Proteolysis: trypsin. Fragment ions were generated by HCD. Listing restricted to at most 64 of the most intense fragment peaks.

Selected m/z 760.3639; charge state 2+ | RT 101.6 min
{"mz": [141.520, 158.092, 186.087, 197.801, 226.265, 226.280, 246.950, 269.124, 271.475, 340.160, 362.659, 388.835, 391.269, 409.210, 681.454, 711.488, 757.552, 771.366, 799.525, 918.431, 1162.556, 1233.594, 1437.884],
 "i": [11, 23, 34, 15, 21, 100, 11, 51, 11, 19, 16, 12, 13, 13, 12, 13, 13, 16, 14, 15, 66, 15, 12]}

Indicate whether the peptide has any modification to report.
No, nothing to report.

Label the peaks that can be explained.
409.210 is y3 | 771.366 is y6 | 918.431 is y7 | 1162.556 is y9 | 1233.594 is y10 | 186.087 is b2 | 269.124 is b3-H2O | 340.160 is b4-H2O | 158.092 is a2

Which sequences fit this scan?
NATAPFFNFTFDK - 0.99